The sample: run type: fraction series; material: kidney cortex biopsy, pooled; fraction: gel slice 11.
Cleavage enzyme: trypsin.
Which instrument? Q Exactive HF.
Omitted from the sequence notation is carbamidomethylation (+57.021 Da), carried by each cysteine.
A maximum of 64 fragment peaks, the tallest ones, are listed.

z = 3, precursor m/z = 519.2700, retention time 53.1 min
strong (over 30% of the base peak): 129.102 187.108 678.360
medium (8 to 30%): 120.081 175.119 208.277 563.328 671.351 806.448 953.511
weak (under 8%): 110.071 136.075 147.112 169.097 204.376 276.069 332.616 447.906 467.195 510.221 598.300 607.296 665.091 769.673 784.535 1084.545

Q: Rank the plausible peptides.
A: DVKEMFKDFQLR 0.99

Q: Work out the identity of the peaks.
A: y1+ (175.119) | y4+ (563.328) | y5+ (678.360) | y6+ (806.448) | y7+ (953.511) | y8+ (1084.545) | y9++ (607.296) | y10++ (671.351) | y10+++ (447.906) | y9-H2O++ (598.300) | a2+ (187.108) | immonium F (120.081)